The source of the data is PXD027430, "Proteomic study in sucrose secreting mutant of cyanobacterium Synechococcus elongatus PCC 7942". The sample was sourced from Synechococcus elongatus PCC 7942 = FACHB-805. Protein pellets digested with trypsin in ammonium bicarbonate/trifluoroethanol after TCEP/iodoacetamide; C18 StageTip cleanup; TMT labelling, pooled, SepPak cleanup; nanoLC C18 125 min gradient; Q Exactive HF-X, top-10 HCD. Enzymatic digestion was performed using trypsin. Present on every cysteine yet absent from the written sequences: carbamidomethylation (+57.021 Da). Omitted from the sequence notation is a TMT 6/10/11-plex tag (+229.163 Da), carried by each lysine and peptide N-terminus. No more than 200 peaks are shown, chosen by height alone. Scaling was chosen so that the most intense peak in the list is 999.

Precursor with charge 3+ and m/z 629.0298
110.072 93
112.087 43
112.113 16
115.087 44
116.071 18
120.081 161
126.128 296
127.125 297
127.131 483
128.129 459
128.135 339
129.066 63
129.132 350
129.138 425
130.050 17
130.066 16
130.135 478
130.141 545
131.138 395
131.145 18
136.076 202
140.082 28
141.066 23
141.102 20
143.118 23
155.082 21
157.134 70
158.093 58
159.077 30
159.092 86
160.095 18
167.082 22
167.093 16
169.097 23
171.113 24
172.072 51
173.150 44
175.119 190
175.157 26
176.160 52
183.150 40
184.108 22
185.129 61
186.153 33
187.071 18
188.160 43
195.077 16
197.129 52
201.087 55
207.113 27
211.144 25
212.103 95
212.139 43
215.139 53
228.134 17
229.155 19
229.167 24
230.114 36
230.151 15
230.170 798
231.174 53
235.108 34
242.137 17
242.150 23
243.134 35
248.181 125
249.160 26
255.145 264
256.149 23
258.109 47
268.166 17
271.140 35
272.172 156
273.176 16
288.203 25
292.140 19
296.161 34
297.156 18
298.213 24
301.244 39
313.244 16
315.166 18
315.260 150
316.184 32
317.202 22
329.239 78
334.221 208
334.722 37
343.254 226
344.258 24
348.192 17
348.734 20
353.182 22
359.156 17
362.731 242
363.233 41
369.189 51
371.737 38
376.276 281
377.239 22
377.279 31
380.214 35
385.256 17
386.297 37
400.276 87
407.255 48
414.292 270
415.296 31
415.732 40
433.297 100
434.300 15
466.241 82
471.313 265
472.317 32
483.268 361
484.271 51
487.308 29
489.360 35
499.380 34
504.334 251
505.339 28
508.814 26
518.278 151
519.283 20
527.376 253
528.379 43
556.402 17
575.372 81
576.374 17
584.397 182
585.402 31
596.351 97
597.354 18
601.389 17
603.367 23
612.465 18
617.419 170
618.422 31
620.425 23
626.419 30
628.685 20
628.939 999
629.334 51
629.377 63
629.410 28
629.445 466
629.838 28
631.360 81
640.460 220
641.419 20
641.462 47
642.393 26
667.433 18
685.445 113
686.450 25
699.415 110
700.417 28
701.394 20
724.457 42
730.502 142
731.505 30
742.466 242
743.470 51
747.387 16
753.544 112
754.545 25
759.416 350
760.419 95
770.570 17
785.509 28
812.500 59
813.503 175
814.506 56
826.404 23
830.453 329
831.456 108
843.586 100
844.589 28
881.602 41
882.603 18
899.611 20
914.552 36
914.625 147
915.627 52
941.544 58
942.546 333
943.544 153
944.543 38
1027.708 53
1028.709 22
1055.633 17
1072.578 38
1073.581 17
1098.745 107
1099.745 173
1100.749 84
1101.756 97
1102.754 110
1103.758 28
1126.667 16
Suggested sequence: VAALTGAEIAYLPNPR (secure, 99%)
Mods: only the fixed ones; Theoretical neutral mass: 1884.0672 Da; Precursor mass error: +0.2 ppm; Matched intensity: 52%; Source protein: SqdB (sqdB, Q54734); Position in protein: 316-331; Taxon: Synechococcus elongatus; Order not fixed by the main ion series: P13-N14
Fragment annotation: 230.170 = tag ion, 130.141 = tag reporter, 127.131 = tag reporter, 130.135 = tag reporter, 128.129 = tag reporter, 129.138 = tag reporter, 131.138 = tag reporter, 483.268 = y4, 129.132 = tag reporter, 759.416 = y6, 128.135 = tag reporter, 942.546 = b8, 830.453 = y7, 127.125 = tag reporter, 126.128 = tag reporter, 471.313 = b3, 255.145 = y2-NH3, 742.466 = b6, 136.076 = Y immonium, 175.119 = y1, 584.397 = b4, 813.503 = b7, 272.172 = y2, 943.544 = b8 iso1, 685.445 = b5, 831.456 = y7 iso1, 596.351 = y5, 760.419 = y6 iso1, 212.103 = internal TGA-H2O, 400.276 = b2, 466.241 = y4-NH3, 329.239 = b1, 158.093 = y1-NH3, 814.506 = b7 iso1, 231.174 = tag ion iso1, 369.189 = y3-NH3, 743.470 = b6 iso1, 484.271 = y4 iso1, 258.109 = internal GAE, 112.087 = R-NH3 immonium, 724.457 = b6-H2O, 415.732 = y7++, 301.244 = a1, 944.543 = b8 iso2, 1072.578 = y9, 230.114 = internal TGA, 914.552 = a8, 380.214 = y6++, 472.317 = b3 iso1, 585.402 = b4 iso1, 785.509 = a7, 686.450 = b5 iso1, 256.149 = y2-NH3 iso1, 597.354 = y5 iso1, 131.145 = tag reporter, 667.433 = b5-H2O, 1073.581 = y9 iso1, 556.402 = a4, 359.156 = internal TGAE, 348.192 = internal IAY, 1055.633 = b9, 242.137 = y4++, 273.176 = y2 iso1, 1126.667 = b10
Probably co-isolated: LALLLQK (2+), giving 376.276 = y1, 414.292 = b2, 504.334 = y2, 527.376 = b3, 617.419 = y3, 640.460 = b4, 730.502 = y4, 753.544 = b5, 843.586 = y5, 881.602 = b6, 914.625 = y6